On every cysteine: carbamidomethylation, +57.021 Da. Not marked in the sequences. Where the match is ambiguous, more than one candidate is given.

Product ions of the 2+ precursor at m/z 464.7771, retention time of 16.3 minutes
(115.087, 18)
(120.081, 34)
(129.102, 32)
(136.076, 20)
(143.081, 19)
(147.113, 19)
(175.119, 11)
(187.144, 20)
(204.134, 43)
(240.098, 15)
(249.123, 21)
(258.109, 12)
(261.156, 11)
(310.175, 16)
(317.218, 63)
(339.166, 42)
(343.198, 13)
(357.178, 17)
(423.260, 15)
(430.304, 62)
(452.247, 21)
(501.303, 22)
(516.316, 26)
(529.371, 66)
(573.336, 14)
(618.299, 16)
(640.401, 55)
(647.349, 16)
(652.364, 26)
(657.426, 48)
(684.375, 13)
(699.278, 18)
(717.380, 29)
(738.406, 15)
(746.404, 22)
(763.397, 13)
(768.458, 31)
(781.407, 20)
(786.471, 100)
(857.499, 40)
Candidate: AAEQVLLGK - 99%
Modifications: none | Elemental formula: C41H73N11O13 | Mass error: +0.8 ppm | Matched intensity: 58% | Bond coverage: 7 of 8 | Protein: Peptidase M41 domain-containing protein (PPAR00522_LOCUS12544, A0A7S0V718) | Residues the ladder does not order: none
Peak assignments: 147.113: y1 | 204.134: y2 | 317.218: y3 | 430.304: y4 | 529.371: y5 | 657.426: y6 | 786.471: y7 | 143.081: b2 | 129.102: y1-18 | 640.401: y6-17 | 768.458: y7-18 | 115.087: a2 | 240.098: internal-EQ-18 | 258.109: internal-EQ | 339.166: internal-EQV-18 | 357.178: internal-EQV

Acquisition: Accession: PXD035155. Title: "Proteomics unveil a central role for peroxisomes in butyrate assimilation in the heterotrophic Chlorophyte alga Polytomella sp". The origin of the sample is Polytomella sp. SAG 198.80. The study asks which metabolic pathways let the non-photosynthetic green alga Polytomella sp. assimilate butyrate, a volatile fatty acid found in dark fermentation effluents. Cells were grown on acetate or butyrate at 1 gC/L, sampled in exponential phase and compared by label-free quantitative proteomics, with three biological replicates per carbon source. Conditions of this sample: strain: SAG 198.80; material: cells; medium: HBP medium with butyrate (1 gC/L); time: exponential growth phase. Digestion protease: trypsin. What were the spectra measured on? Q Exactive HF.